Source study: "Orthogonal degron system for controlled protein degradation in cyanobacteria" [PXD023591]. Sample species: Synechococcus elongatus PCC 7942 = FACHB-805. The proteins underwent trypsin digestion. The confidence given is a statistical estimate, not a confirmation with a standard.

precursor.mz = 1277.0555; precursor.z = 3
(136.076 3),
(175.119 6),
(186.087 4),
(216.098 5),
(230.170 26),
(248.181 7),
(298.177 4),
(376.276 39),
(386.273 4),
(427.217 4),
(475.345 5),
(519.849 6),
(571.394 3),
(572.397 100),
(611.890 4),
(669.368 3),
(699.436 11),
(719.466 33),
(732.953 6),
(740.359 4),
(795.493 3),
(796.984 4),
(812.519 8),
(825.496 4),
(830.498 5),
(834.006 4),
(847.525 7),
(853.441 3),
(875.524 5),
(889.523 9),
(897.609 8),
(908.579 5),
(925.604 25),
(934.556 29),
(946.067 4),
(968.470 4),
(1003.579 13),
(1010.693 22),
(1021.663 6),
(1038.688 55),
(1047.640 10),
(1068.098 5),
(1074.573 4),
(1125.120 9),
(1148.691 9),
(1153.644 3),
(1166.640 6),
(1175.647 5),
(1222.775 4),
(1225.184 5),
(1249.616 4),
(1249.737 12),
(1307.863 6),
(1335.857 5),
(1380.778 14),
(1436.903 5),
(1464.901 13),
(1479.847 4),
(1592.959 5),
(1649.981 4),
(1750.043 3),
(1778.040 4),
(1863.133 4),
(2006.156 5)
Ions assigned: 376.276 y1 +K[+229.1629], 475.345 y2 +V, 572.397 y3 +P, 719.466 y4 +F, 847.525 y5 +Q, 934.556 y6 +S, 1047.640 y7 +L, 1148.691 y8 +T, 1249.737 y9 +T, 1380.778 y10 +M, 1479.847 y11 +V, 386.273 b1 +[+229.1629]-R, 699.436 b4 +LAE, 812.519 b5 +L, 925.604 b6 +L, 1038.688 b7 +L, 519.849 b7²⁺, 1222.775 b9 +PS, 611.890 b9²⁺, 1335.857 b10 +L, 1464.901 b11 +E, 732.953 b11²⁺, 1592.959 b12 +Q, 796.984 b12²⁺, 1649.981 b13 +G, 825.496 b13²⁺, 1778.040 b14 +Q, 889.523 b14²⁺, 946.067 b15²⁺ +I, 2006.156 b16 +D, 1003.579 b16²⁺, 1068.098 b17²⁺ +E, 1125.120 b18²⁺ +N, 1175.647 b19²⁺ +T, 1225.184 b20²⁺ +V, 830.498 y5-NH3, 795.493 b5-NH3, 908.579 b6-NH3, 1021.663 b7-NH3, 1166.640 b19-H2O²⁺, 897.609 a6, 1010.693 a7, 1307.863 a10, 1436.903 a11, 1750.043 a14, 186.087 internal-QG, 216.098 internal-NT, 298.177 internal-LPS, 427.217 internal-PSLE, 230.170 cleaved tag
Suggested sequence: [+229.1629]-RLAELLLPSLEQGQIDENTVMTTLSQFPVK[+229.1629], very likely, 90%
Molecular formula: C165[13C]8H288N40[15N]2O52S
Calculated monoisotopic mass: 3828.1113 Da
Bonds covered: 26 of 29
Precursor neutral mass: 3828.145 Da
Residues whose order the peaks leave open: L2-E4, P8-S9